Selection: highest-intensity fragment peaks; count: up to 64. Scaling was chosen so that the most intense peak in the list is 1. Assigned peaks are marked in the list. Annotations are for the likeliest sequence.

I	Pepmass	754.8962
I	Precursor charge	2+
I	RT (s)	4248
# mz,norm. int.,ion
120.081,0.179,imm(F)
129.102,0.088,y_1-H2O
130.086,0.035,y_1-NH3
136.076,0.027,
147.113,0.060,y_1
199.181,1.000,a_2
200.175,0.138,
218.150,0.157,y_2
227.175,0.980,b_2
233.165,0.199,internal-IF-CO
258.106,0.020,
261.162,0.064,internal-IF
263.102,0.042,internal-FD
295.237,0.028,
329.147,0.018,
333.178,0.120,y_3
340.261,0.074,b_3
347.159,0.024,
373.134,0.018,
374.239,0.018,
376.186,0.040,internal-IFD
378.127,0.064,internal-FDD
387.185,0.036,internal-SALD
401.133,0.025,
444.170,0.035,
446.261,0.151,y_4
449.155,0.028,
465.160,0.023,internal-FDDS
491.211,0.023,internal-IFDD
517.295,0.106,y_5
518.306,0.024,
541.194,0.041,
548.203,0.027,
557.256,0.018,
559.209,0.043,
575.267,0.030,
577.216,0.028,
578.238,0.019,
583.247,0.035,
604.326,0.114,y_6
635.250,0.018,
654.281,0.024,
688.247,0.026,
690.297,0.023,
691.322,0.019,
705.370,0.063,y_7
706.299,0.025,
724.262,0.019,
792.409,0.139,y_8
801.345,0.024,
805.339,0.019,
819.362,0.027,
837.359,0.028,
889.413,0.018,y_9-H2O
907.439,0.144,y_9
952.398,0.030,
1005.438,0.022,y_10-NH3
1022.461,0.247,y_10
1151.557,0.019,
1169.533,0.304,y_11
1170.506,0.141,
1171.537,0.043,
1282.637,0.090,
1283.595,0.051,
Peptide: ILIFDDSTSALDAK, secure
Formula: C67H109N15O24
Calculated mass: 1507.7770 Da
Mass error: +0.6 ppm
Intensity explained: 78%
Protein match: ABC transporter, ATP-binding/permease protein (SP_2075, A0A0H2USC5)
Location: 485-498
Observed mass: 1507.778 Da
Residues whose order the peaks leave open: none

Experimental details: Source organism: Streptococcus pneumoniae TIGR4. Recorded for this sample: strain: TIGR4; material: purified 70S ribosome; genotype: wild type; extract: in-gel trypsin digest, three gel slices. The sample was digested using trypsin. What were the spectra measured on? Q Exactive HF.